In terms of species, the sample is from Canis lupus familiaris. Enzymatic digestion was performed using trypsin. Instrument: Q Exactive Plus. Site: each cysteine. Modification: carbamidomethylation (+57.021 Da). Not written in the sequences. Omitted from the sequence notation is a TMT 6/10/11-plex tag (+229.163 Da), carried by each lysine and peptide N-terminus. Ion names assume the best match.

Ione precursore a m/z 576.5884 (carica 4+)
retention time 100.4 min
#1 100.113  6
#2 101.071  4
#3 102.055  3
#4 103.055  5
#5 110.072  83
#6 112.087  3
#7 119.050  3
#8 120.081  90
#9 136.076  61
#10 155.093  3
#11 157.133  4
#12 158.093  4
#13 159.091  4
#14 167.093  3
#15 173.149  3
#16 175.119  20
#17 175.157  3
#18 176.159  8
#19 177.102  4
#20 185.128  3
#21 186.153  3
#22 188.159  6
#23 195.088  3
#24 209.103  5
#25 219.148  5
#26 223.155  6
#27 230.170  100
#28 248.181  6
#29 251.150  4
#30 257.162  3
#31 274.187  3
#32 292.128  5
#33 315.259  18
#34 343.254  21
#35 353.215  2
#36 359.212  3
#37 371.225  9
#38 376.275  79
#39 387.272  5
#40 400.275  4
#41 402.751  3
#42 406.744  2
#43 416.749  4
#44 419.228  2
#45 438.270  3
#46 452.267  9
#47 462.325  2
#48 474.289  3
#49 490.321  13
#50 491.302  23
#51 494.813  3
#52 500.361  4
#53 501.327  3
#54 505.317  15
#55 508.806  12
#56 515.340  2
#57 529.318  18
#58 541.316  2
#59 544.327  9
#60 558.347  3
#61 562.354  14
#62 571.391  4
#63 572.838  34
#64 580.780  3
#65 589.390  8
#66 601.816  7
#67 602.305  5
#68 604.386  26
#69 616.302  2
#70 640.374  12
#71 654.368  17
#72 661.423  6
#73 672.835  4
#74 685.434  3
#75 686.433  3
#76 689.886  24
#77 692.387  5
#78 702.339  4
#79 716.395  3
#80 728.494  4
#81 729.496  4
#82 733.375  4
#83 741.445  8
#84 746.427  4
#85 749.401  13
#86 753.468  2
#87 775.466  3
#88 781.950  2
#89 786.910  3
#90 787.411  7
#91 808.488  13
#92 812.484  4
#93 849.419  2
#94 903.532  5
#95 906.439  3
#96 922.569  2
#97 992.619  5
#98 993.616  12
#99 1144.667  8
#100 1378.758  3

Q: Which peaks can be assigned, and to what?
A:
ion	m/z
y1 +K	376.275
y2 +D	491.302
y3 +L	604.386
y4 +H	741.445
y4 2+	371.225
y5 +A	812.484
y5 2+	406.744
b5 2+	416.749
b6 +A	903.532
b6 2+	452.267
b7 2+ +I	508.806
b8 2+ +A	544.327
b9 +G	1144.667
b9 2+	572.838
b10 2+ +Y	654.368
b11 +A	1378.758
b11 2+	689.886
b12 2+ +L	746.427
b13 2+ +A	781.950
b4-NH3	716.395
int AI-CO	157.133
int AI	185.128
int AH	209.103
int HL-CO	223.155
int HL	251.150
int AGY	292.128
int YALA	419.228
Imm-H	110.072
Imm-R-NH3	112.087
Imm-Y	136.076
whole tag	230.170

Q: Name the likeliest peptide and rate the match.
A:
- RPYSVAIAGYALAHLDK: 99%